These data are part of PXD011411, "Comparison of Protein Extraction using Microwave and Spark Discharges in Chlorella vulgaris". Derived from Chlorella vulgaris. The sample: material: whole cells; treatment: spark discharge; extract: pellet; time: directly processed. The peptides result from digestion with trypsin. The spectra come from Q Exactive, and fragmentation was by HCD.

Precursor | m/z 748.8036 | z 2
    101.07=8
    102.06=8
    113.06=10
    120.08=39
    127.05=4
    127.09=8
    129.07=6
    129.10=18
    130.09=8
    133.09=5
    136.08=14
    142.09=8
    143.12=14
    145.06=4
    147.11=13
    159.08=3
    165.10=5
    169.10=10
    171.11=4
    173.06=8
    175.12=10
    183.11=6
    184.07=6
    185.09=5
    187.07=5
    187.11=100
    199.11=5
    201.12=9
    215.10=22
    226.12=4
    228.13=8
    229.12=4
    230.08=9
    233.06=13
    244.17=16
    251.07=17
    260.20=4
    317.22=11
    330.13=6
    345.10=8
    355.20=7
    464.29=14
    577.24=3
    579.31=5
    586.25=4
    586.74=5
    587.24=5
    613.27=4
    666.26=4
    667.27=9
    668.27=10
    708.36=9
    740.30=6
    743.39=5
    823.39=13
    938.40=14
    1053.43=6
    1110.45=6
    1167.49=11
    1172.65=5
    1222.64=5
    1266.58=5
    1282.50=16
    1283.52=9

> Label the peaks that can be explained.
147.11 [y1], 260.20 [y2], 317.22 [y3], 464.29 [y4], 579.31 [y5], 708.36 [y6], 823.39 [y7], 938.40 [y8], 1053.43 [y9], 1110.45 [y10], 1167.49 [y11], 1282.50 [y12], 215.10 [b2], 330.13 [b3], 129.10 [y1-H2O], 130.09 [y1-NH3], 187.11 [a2], 740.30 [prec-NH3 2+], 143.12 [GL-CO internal], 145.06 [DG-CO internal], 171.11 [GL internal], 173.06 [DG internal], 230.08 [DGG internal], 345.10 [DGGD internal], 102.06 [immonium E], 120.08 [immonium F]

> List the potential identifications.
{"DVDGGDN[Deamidated]DEDFGLK": 0.99}

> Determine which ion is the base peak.
The signal at m/z 187.11 corresponds to a2, namely the first 2 residues (DV), charge 1+, minus CO.